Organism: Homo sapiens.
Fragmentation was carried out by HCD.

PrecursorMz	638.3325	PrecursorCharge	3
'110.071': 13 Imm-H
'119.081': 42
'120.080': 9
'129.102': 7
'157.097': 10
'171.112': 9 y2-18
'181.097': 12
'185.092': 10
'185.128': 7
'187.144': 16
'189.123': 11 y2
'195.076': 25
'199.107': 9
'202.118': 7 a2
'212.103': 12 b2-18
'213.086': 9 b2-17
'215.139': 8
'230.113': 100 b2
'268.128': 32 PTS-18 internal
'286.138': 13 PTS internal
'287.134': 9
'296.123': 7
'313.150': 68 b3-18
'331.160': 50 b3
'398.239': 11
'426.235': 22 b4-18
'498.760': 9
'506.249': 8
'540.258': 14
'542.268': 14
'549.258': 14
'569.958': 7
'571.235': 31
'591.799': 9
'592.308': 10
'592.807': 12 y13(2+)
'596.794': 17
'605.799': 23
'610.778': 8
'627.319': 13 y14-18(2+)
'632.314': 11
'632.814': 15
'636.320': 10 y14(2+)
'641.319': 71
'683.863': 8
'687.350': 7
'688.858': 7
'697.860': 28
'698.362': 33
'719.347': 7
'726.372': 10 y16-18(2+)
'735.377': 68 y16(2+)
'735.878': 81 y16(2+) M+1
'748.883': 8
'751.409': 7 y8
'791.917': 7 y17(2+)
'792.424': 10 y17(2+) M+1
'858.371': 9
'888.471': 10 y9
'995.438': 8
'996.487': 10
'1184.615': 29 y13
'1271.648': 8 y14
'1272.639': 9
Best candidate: TQTLPTSPAGAHGPHSLALG
Posterior probability: 0.90
Mods: none; Formula: C83H133N25O27; Precursor error: -2.4 ppm; Bonds covered: 8 of 19; Protein: von Willebrand factor C and EGF domain-containing protein (VWCE, Q96DN2); Residues whose order the peaks leave open: T1-Q2, P5-T6, P8-A11, G13-A18, L19-G20